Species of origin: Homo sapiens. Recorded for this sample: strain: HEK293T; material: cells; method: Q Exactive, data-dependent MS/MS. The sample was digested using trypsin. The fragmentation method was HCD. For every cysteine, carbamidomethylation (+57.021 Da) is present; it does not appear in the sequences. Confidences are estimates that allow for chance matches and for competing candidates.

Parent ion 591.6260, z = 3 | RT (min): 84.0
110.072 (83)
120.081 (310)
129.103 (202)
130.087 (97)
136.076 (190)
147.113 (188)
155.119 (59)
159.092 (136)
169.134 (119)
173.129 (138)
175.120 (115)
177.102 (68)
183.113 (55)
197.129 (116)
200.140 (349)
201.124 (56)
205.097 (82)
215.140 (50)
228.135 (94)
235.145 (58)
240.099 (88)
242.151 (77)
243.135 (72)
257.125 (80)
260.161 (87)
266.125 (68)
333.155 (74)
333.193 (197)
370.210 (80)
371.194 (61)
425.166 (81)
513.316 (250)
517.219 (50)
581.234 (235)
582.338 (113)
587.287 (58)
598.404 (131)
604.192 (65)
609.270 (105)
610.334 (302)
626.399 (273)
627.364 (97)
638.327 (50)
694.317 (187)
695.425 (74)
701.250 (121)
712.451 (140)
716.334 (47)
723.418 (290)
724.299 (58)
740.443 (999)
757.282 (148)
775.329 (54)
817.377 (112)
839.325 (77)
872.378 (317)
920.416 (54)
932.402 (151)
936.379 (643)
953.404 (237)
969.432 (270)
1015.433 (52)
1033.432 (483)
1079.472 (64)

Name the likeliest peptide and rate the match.
1. RKVEINPPDDM(+15.99)EWK - very strong

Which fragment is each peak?
147.113: y1; 333.193: y2; 609.270: y4; 724.299: y5; 839.325: y6; 936.379: y7; 1033.432: y8; 517.219: y8++; 513.316: b4; 626.399: b5; 740.443: b6; 129.103: y1-H2O; 130.087: y1-NH3; 775.329: y6-CH4SO; 872.378: y7-CH4SO; 969.432: y8-CH4SO; 723.418: b6-NH3; 598.404: a5; 712.451: a6; 425.166: int. PPDD; 604.192: int. PDDM(+15.99)E; 701.250: int. PPDDM(+15.99)E; 159.092: imm. W

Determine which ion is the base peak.
m/z 740.443 corresponds to b6, i.e. the first 6 residues (RKVEIN), charge 1+.

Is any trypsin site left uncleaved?
Missed sites: 2, after R1 and K2.

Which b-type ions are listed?
b4, b5 and b6.